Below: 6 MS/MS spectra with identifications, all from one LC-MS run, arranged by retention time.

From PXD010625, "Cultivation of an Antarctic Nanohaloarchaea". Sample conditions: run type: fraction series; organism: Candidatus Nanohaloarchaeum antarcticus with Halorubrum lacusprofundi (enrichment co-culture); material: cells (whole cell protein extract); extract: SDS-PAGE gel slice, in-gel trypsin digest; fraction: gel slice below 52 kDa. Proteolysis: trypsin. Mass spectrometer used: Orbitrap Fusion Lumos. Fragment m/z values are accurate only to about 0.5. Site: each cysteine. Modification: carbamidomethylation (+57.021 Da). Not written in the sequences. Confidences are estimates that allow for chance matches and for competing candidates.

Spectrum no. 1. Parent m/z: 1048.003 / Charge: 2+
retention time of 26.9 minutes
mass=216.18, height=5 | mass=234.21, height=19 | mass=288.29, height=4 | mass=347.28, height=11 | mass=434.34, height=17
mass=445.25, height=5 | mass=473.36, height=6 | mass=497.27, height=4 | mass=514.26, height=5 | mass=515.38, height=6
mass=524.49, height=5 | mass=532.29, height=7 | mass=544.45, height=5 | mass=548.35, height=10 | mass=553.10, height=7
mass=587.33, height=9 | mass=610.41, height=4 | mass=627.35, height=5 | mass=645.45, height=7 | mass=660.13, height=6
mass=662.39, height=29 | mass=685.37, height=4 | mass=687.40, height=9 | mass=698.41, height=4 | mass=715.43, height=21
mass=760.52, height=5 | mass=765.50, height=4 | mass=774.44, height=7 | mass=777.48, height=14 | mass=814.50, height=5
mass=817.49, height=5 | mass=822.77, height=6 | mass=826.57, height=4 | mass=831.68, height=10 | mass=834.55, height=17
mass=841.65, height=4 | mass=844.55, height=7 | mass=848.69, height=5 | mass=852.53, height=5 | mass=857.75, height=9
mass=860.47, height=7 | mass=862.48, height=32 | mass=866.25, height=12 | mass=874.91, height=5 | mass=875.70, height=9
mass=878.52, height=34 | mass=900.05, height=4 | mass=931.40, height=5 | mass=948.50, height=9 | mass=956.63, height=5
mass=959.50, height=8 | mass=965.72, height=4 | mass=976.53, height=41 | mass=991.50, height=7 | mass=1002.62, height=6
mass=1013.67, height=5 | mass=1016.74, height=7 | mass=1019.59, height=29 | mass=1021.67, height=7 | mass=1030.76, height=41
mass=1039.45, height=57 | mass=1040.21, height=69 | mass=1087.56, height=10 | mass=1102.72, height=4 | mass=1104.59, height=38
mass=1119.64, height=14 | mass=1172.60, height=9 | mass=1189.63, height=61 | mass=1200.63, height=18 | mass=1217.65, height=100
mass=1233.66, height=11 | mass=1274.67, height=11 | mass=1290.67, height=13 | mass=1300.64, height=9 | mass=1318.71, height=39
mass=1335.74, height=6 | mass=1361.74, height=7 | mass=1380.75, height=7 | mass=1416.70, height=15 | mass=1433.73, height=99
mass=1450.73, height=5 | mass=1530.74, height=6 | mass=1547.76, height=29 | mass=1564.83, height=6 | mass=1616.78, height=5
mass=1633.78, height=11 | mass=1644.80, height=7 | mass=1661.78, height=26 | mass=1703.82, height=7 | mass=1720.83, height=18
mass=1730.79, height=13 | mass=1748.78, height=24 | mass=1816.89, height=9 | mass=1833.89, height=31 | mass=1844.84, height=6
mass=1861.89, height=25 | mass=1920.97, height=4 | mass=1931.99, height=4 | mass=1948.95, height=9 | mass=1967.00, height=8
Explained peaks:
216.18 y2-H2O+
234.21 y2+
288.29 b2+
347.28 y3+
434.34 y4+
445.25 a4+
473.36 b4+
548.35 y5+
587.33 b5+
645.45 y6-NH3+
662.39 y6+
687.40 a6+
698.41 b6-NH3+
715.43 b6+
774.44 b14++
777.48 y7+
831.68 b15++
834.55 a7+
844.55 b7-H2O+
860.47 y8-H2O+
862.48 b7+
878.52 y8+
948.50 a8+
959.50 b8-NH3+
976.53 b8+
991.50 y9+
1019.59 a9+
1039.45 precursor-H2O++
1087.56 b10-NH3+
1104.59 b10+
1119.64 y11+
1189.63 a11+
1200.63 b11-NH3+
1217.65 b11+
1233.66 y12+
1290.67 a12+
1300.64 b12-H2O+
1318.71 b12+
1380.75 y13+
1416.70 b13-NH3+
1433.73 b13+
1530.74 b14-NH3+
1547.76 b14+
1633.78 a15+
1644.80 b15-NH3+
1661.78 b15+
1720.83 a16+
1730.79 b16-H2O+
1748.78 b16+
1833.89 a17+
1844.84 b17-NH3+
1861.89 b17+
1931.99 b18-NH3+
1948.95 b18+
Rank 1: RMANNQFNAGITDNNSLSK
How sure: 99%
Runners-up: n/a
Monoisotopic mass: 2093.9912 Da | Bond coverage: 15 of 18 | Stretches of unproven order: R1-M2, A3-N4, A9-G10

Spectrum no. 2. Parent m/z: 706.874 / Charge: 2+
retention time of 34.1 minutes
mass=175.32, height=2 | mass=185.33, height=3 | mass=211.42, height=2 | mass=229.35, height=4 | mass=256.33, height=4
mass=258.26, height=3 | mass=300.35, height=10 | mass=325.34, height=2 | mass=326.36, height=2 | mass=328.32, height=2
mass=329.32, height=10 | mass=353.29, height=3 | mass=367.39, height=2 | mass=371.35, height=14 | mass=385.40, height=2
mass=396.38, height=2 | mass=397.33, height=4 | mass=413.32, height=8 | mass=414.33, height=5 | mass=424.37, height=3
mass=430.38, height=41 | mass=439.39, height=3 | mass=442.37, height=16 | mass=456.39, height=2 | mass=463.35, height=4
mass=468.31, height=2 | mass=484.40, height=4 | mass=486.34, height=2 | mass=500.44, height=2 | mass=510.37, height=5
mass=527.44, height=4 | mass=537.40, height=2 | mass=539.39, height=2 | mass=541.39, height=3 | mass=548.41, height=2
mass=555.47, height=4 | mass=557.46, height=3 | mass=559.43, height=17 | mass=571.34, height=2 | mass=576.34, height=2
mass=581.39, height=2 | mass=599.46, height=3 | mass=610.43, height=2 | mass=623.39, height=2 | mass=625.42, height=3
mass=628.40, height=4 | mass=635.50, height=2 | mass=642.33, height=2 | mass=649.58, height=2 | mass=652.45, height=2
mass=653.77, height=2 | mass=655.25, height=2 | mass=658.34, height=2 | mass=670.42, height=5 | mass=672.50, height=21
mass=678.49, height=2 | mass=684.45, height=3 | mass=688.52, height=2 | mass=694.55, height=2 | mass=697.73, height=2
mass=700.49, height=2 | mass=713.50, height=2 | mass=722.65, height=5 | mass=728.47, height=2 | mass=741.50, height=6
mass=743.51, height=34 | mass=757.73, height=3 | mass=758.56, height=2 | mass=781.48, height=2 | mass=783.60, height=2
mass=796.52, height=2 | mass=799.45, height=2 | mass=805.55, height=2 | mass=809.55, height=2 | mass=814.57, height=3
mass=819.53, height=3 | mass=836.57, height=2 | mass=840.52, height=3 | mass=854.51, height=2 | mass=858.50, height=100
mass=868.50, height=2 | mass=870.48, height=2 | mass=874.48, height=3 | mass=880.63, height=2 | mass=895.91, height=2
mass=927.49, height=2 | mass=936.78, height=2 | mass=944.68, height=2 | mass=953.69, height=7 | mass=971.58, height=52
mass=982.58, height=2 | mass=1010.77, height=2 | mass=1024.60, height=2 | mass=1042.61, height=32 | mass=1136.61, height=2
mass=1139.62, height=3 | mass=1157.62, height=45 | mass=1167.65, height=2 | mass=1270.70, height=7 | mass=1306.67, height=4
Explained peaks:
256.33 b3+
258.26 y2-H2O+
353.29 b4-H2O+
371.35 b4+
413.32 y4-NH3+
424.37 b5-H2O+
430.38 y4+
442.37 b5+
486.34 y9++
527.44 a6+
541.39 y5-H2O+
555.47 b6+
559.43 y5+
652.45 b7-H2O+
670.42 b7+
672.50 y6+
713.50 a8+
741.50 b8+
743.51 y7+
840.52 y8-H2O+
854.51 b9+
858.50 y8+
953.69 y9-H2O+
971.58 y9+
1042.61 y10+
1139.62 y11-H2O+
1157.62 y11+
1270.70 y12+
Rank 1: AALDAIDALEPGTR
How sure: 99%
Runners-up: n/a
Monoisotopic mass: 1411.7307 Da | Bond coverage: 9 of 13 | Stretches of unproven order: P11-R14

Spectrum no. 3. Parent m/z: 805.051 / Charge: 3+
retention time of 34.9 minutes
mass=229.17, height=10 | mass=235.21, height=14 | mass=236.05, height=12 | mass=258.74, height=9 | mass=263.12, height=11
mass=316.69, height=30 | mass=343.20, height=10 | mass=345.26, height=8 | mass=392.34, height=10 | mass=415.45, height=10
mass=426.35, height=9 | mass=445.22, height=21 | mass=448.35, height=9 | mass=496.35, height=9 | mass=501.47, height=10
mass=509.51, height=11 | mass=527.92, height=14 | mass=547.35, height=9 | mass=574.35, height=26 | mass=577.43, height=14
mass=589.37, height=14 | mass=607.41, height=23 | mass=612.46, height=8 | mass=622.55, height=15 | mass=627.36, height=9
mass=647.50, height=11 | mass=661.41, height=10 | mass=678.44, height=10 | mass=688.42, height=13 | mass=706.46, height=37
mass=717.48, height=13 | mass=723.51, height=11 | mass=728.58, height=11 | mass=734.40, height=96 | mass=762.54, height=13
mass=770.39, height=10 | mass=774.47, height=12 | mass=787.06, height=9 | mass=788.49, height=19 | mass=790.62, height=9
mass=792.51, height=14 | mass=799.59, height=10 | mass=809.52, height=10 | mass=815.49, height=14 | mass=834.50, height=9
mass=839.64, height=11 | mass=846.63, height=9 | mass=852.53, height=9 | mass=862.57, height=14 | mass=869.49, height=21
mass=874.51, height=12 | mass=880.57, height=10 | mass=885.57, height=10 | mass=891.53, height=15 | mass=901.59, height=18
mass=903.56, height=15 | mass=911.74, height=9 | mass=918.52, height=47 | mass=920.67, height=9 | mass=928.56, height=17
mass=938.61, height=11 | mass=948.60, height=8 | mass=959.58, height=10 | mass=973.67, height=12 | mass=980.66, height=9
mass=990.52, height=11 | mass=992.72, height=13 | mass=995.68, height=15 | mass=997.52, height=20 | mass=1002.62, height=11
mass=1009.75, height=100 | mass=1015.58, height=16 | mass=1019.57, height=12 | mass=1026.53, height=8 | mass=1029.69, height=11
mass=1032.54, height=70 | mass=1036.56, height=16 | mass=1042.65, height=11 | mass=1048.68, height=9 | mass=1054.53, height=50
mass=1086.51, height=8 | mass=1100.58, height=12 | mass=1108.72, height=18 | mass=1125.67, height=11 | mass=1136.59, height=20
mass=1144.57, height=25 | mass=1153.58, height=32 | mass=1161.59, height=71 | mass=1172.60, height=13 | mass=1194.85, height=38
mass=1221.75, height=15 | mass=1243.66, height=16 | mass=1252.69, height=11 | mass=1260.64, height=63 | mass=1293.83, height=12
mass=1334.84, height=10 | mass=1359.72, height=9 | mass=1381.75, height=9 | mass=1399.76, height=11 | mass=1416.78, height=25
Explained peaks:
229.17 y2-NH3+
235.21 a2+
263.12 b2+
445.22 y4+
574.35 y5+
577.43 b10++
589.37 b5-H2O+
607.41 b5+
678.44 a6+
688.42 b6-H2O+
706.46 b6+
734.40 y6+
869.49 b7+
918.52 y8+
920.67 b16++
997.52 b8+
1026.53 a9+
1032.54 y9+
1036.56 b9-H2O+
1054.53 b9+
1125.67 y20++
1153.58 b10+
1161.59 y10+
1252.69 b11+
1260.64 y11+
1359.72 y12+
1381.75 b12+
1416.78 y13+
Rank 1: YVESQVYQGVVENIACEQAAR
How sure: 99%
Runners-up: n/a
Monoisotopic mass: 2412.1380 Da | Bond coverage: 14 of 20 | Stretches of unproven order: E3-Q5, I14-A15, Q18-R21

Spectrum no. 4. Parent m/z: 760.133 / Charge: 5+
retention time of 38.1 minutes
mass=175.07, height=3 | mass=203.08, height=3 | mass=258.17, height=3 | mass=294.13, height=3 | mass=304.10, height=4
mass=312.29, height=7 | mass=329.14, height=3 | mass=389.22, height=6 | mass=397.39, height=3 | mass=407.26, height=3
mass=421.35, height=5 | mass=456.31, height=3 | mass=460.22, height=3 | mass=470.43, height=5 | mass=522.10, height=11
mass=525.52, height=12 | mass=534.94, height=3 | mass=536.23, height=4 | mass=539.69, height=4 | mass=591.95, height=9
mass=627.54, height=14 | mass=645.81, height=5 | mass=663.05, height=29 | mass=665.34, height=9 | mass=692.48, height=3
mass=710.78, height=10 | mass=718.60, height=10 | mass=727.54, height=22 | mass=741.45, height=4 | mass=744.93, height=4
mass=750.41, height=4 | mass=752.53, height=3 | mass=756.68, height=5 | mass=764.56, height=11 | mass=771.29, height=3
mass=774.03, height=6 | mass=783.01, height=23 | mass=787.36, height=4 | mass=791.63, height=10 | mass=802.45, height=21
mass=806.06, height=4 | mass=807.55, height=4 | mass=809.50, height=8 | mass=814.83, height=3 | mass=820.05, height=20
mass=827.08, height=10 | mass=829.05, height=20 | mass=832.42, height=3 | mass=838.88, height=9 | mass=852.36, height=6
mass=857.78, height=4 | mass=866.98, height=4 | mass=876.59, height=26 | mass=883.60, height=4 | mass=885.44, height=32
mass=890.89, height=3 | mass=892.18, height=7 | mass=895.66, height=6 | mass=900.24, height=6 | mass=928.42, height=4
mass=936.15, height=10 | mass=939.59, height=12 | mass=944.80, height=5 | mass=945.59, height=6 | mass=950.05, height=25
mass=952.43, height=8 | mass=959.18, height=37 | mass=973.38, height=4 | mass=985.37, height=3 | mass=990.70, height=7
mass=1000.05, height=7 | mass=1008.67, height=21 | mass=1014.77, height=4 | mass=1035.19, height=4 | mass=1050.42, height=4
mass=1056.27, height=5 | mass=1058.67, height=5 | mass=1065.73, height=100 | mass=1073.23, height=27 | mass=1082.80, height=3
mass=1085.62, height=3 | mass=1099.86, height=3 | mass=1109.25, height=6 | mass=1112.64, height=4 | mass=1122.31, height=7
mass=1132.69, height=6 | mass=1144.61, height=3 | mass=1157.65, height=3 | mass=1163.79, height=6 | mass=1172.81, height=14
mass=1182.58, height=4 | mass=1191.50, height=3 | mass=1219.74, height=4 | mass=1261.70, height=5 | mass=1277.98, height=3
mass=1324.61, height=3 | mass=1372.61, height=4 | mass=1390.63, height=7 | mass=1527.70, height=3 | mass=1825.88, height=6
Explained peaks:
175.07 y1+
421.35 y3+
536.23 y4+
591.95 y9++
627.54 y10++ or y16+++
663.05 y11++
665.34 y5+
727.54 y12++
764.56 b13++
791.63 y13++
802.45 y6+
820.05 b14-H2O++
827.08 y14++
829.05 b14++
876.59 b15-H2O++
885.44 b15++
939.59 y7+
950.05 b16-H2O++
959.18 b16++
1008.67 b17++
1073.23 b18++
1172.81 b20++
1182.58 y9+
1324.61 y11+
1372.61 b12-H2O+
1390.63 b12+
1527.70 b13+
Rank 1: EADDIRDEADEMHELFVEAQEAADQHHEDFVR
How sure: 99%
Runners-up: n/a
Monoisotopic mass: 3795.6343 Da | Bond coverage: 17 of 31 | Stretches of unproven order: E1-M12, D24-Q25, F30-V31

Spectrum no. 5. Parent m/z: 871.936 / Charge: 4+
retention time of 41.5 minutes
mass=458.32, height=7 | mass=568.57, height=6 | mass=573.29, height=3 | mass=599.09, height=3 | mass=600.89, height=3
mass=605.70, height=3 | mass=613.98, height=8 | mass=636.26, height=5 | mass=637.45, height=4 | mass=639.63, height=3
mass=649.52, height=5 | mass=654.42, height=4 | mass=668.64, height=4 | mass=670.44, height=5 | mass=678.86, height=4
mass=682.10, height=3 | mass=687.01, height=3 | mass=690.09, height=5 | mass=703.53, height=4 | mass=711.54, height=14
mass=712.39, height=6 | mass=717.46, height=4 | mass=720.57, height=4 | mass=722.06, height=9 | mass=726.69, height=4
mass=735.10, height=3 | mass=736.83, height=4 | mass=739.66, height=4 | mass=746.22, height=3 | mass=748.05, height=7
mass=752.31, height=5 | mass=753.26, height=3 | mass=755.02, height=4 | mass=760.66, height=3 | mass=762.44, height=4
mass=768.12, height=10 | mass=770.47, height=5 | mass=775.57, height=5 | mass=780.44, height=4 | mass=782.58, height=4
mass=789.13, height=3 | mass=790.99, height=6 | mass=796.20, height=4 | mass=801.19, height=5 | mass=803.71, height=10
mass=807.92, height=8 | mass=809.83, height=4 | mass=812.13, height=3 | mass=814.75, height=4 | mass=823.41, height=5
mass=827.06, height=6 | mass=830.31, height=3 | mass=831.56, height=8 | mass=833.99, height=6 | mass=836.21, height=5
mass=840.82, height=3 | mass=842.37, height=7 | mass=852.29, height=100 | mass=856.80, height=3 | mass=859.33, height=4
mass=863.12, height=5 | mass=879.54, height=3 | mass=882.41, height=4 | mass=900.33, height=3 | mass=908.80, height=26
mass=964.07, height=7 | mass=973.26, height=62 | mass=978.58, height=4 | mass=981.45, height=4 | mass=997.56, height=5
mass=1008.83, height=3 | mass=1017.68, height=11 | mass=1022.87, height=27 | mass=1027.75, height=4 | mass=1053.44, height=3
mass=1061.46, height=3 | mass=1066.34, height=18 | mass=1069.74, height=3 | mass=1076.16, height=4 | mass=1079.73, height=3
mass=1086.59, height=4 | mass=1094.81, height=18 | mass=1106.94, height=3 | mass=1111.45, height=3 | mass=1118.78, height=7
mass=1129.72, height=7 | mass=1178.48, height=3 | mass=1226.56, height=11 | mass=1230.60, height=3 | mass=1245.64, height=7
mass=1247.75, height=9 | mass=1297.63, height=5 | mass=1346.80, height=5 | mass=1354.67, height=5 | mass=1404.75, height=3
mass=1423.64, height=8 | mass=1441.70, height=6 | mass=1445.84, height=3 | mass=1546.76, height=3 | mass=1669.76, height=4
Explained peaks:
458.32 y4+
654.42 b6+
670.44 y6+
711.54 y12++ or y19+++
768.12 y13++
803.71 y14++
852.29 y15++
882.41 b8+
908.80 y16++
973.26 y17++
997.56 b9+
1017.68 y29-NH3+++ or y29-H2O+++
1022.87 y18++
1066.34 y19++
1094.81 y20++
1111.45 b11+
1226.56 b12+
1247.75 b25-H2O++
1297.63 b13+
1354.67 b14+
1423.64 b15-H2O+
1441.70 b15+
1669.76 b17+
Rank 1: MNATVHDLDGGDAGSVELPAIFETAFRPDLIGR
How sure: 99%
Runners-up: n/a
Monoisotopic mass: 3483.7093 Da | Bond coverage: 15 of 32 | Stretches of unproven order: M1-H6, D7-L8, I21-R27, P28-D29, L30-R33

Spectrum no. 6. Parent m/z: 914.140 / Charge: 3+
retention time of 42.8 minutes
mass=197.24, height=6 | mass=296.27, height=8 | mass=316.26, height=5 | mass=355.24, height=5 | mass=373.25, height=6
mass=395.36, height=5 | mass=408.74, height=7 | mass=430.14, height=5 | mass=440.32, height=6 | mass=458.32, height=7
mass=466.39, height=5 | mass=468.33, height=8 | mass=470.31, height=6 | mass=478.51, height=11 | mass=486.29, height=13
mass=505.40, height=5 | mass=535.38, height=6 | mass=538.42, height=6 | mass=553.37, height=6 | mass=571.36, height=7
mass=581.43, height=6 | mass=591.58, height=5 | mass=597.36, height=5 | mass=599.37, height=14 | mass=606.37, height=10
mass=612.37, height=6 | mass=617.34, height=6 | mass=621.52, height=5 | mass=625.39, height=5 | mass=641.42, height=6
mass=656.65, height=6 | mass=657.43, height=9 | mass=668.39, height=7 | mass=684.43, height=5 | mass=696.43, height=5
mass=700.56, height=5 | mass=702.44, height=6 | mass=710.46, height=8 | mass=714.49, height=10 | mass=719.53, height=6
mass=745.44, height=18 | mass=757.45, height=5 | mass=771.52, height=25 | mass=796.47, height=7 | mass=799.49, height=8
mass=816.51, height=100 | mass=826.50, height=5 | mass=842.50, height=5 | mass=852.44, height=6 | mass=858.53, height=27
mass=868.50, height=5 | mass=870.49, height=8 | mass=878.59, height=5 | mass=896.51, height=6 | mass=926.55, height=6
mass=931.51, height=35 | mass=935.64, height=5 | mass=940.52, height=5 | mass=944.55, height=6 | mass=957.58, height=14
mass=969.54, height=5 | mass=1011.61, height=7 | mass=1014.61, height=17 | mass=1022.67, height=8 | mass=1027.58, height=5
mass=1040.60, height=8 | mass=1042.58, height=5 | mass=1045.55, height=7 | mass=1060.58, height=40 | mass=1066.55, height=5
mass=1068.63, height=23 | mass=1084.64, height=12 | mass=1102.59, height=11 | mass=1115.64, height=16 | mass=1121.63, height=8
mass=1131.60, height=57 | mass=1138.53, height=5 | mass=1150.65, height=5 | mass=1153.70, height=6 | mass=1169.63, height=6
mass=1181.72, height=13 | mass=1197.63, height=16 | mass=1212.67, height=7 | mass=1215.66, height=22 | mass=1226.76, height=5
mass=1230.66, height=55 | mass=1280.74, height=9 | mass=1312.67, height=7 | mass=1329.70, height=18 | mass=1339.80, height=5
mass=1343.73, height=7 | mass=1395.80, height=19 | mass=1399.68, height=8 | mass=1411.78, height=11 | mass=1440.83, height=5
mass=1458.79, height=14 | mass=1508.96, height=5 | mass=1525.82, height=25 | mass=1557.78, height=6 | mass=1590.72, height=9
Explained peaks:
355.24 b4-H2O+
373.25 b4+
458.32 a5+
468.33 b5-H2O+
486.29 b5+
505.40 y4+
571.36 a6+
581.43 b6-H2O+
599.37 b6+
606.37 y5+
668.39 b7-H2O+
702.44 y6-NH3+
719.53 y6+
799.49 y7-NH3+
816.51 y7+
926.55 b9-H2O+
931.51 y8+
944.55 b9+
1011.61 b20++
1027.58 b10-H2O+
1042.58 y9-H2O+
1045.55 b10+
1060.58 y9+
1084.64 b11-H2O+
1102.59 b11+
1131.60 y10+
1197.63 b12-H2O+
1212.67 y11-H2O+
1215.66 b12+
1230.66 y11+
1329.70 y12+
1411.78 b14+
1525.82 y14+
Rank 1: GLDSLISEETGLPVVVAEDPLTCVAR
How sure: 99%
Runners-up: n/a
Monoisotopic mass: 2739.4001 Da | Bond coverage: 16 of 25 | Stretches of unproven order: G1-S4, S7-E9, P13-V14, C23-R26